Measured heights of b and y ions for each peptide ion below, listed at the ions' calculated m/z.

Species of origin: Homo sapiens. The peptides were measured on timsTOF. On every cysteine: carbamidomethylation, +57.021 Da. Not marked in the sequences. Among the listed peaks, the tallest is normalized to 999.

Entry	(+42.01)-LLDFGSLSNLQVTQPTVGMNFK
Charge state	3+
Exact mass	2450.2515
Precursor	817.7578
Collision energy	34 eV
(1329.705,242) "b12"
(1230.636,293) "b11"
(1221.630,477) "y11"
(1122.561,394) "y10"
(1102.578,299) "b10"
(1092.044,274) "y20++"
(1034.530,999) "y19++"
(1021.514,414) "y9"
(989.494,236) "b9"
(893.455,923) "y8"
(875.451,630) "b8"
(796.402,197) "y7"
(788.419,394) "b7"
(695.354,394) "y6"
(675.348,274) "y12++"
(675.335,554) "b6"
(611.318,427) "y11++"
(596.286,210) "y5"
(588.303,986) "b5"
(561.784,815) "y10++"
(539.265,369) "y4"
(531.281,439) "b4"
(511.260,681) "y9++"
(447.231,770) "y8++"
(408.224,573) "y3"
(384.213,394) "b3"
(294.181,394) "y2"
(269.186,427) "b2"
$$$$

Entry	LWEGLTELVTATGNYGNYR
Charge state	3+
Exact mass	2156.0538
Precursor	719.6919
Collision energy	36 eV
(1558.750,418) "y14"
(1485.758,361) "b14"
(1328.659,163) "y12"
(1215.575,340) "y11"
(1142.609,361) "b10"
(1116.507,298) "y10"
(1041.562,390) "b9"
(1015.459,340) "y9"
(944.422,645) "y8"
(942.493,354) "b8"
(843.374,999) "y7"
(829.409,475) "b7"
(786.353,645) "y6"
(672.310,503) "y5"
(599.319,262) "b5"
(558.757,978) "y10++"
(509.247,404) "y4"
(508.233,383) "y9++"
(486.235,276) "b4"
(452.225,460) "y3"
(429.213,794) "b3"
(338.182,581) "y2"
(300.171,617) "b2"
$$$$

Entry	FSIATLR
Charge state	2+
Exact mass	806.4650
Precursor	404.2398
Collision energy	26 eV
(660.404,248) "y6"
(633.361,243) "b6"
(520.277,999) "b5"
(460.288,407) "y4"
(288.203,703) "y2"
$$$$

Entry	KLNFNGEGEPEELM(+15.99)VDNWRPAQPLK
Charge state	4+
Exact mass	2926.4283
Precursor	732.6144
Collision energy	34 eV
(1470.752,135) "y12"
(1344.607,249) "b12"
(1215.564,231) "b11"
(1127.544,323) "y19++"
(1063.023,323) "y18++"
(1034.512,602) "y17++"
(995.578,257) "y8"
(989.469,489) "b9"
(969.991,519) "y16++"
(921.464,484) "y15++"
(860.426,218) "b8"
(856.943,606) "y14++"
(809.499,161) "y7"
(803.405,471) "b7"
(792.422,572) "y13++"
(735.880,323) "y12++"
(729.349,401) "b13++"
(674.362,319) "b6"
(662.362,353) "y11++"
(653.398,201) "y6"
(617.341,161) "b5"
(612.828,284) "y10++"
(608.286,192) "b11++"
(556.345,253) "y5"
(555.314,999) "y9++"
(543.764,109) "b10++"
(503.298,275) "b4"
(495.238,253) "b9++"
(485.308,244) "y4"
(430.717,768) "b8++"
(402.206,188) "b7++"
(357.250,279) "y3"
(356.229,559) "b3"
(327.203,319) "y6++"
$$$$

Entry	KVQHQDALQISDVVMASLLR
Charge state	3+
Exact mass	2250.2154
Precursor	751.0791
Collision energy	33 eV
(1462.765,195) "b13"
(1331.735,249) "y12"
(1248.670,106) "b11"
(1203.677,309) "y11"
(1161.637,130) "b10"
(1090.593,282) "y10"
(1048.553,241) "b9"
(1039.059,212) "b19++"
(1012.533,273) "y18++"
(1003.560,125) "y9"
(948.504,203) "y17++"
(925.975,125) "b17++"
(920.495,157) "b8"
(888.534,374) "y8"
(882.459,410) "b16++"
(879.975,99) "y16++"
(846.941,519) "b15++"
(807.411,183) "b7"
(789.465,782) "y7"
(781.420,302) "b14++"
(758.432,217) "y14++"
(736.374,154) "b6"
(731.886,685) "b13++"
(690.397,767) "y6"
(682.352,736) "b12++"
(666.371,179) "y12++"
(624.838,475) "b11++"
(621.347,224) "b5"
(602.342,205) "y11++"
(581.322,838) "b10++"
(559.356,323) "y5"
(524.780,999) "b9++"
(502.284,164) "y9++"
(493.288,145) "b4"
(488.319,470) "y4"
(460.751,364) "b8++"
(444.770,224) "y8++"
(404.209,389) "b7++"
(401.287,208) "y3"
(395.236,265) "y7++"
(356.229,246) "b3"
(280.182,208) "y5++"
(247.148,159) "b4++"
$$$$